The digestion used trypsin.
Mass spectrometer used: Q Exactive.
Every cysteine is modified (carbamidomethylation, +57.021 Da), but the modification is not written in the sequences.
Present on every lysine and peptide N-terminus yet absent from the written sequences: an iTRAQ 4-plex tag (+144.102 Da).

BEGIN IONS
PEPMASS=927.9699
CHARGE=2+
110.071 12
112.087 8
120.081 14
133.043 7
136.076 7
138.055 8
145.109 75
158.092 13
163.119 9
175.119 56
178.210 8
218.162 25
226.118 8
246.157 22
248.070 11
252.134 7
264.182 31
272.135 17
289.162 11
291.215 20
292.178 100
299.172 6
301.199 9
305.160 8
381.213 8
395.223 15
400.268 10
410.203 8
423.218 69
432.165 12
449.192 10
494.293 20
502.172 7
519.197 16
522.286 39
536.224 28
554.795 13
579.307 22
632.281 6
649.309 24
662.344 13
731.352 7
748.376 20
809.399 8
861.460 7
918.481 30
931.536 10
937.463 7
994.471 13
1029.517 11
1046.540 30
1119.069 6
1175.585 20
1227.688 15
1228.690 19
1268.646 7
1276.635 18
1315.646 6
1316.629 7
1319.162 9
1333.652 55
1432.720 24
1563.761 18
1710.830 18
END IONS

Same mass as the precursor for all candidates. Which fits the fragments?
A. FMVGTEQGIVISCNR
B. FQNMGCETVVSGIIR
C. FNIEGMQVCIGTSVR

Selected: A, FMVGTEQGIVISCNR. Tally of matched b and y ions: 21 for A, 3 for B and 3 for C.

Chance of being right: 99%
Fragment assignments:
- 112.087: immonium R-17
- 120.081: immonium F
- 133.043: immonium C(cam)
- 145.109: whole tag
- 158.092: y1-17
- 175.119: y1
- 248.070: int SC
- 264.182: a1
- 272.135: y2-17
- 289.162: y2
- 292.178: b1
- 299.172: int QGI
- 395.223: a2
- 423.218: b2
- 432.165: y3-17
- 449.192: y3
- 494.293: a3
- 519.197: y4-17
- 522.286: b3
- 536.224: y4
- 579.307: b4
- 632.281: y5-17
- 649.309: y5
- 662.344: b5-18
- 731.352: y6-17
- 748.376: y6
- 809.399: b6
- 861.460: y7
- 918.481: y8
- 937.463: b7
- 994.471: b8
- 1029.517: y9-17
- 1046.540: y9
- 1175.585: y10
- 1276.635: y11
- 1315.646: y12-18
- 1316.629: y12-17
- 1333.652: y12
- 1432.720: y13
- 1563.761: y14